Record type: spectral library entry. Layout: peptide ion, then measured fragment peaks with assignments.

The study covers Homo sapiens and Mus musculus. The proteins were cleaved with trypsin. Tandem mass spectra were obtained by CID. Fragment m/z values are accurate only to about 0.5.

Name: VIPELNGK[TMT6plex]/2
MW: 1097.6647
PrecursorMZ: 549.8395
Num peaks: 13
376.20 1 y1
411.58 9
433.24 3 y2
435.30 2
439.30 1 b4
443.76 100 y6++
444.61 6
534.31 2 b5-H2O
541.09 4
660.34 2
666.36 1 b6
698.36 2
886.46 4 y6
Assignment confidence: high, 99%

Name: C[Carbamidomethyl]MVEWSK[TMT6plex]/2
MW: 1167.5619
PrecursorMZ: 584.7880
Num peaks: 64
199.06 4
201.06 2
216.10 14
264.09 10 a2
292.02 24 b2
355.00 2
363.17 5 a3
374.23 2
376.37 33 y1
377.49 2 y1 iso1
389.07 2
391.15 56 b3
392.05 1 b3 iso1
421.37 2
430.86 2
431.91 4
456.99 2
458.30 4
462.26 2
463.32 100 y2
464.15 10 y2 iso1
492.25 6
499.29 5
502.13 6 b4-H2O
503.24 4
508.85 1
509.51 2
517.40 2
520.22 60 b4
521.11 5 b4 iso1
522.54 2
523.60 2
546.08 1
558.89 2
563.11 3
566.71 4
567.53 4
571.38 2
572.05 2
575.72 38 precursor-H2O++
607.33 2
615.30 2
615.97 2
631.43 2 y3-H2O
648.15 2
649.35 90 y3
650.38 4 y3 iso1
661.15 5
678.22 12 a5
688.37 5
689.26 3
702.52 2
706.23 46 b5
707.31 4 b5 iso1
708.58 2
760.40 4 y4-H2O
775.25 3 b6-H2O
777.52 4
778.41 72 y4
779.47 5 y4 iso1
793.27 15 b6
860.38 2 y5-NH3
877.41 43 y5
878.45 4 y5 iso1
Assignment confidence: high, 99%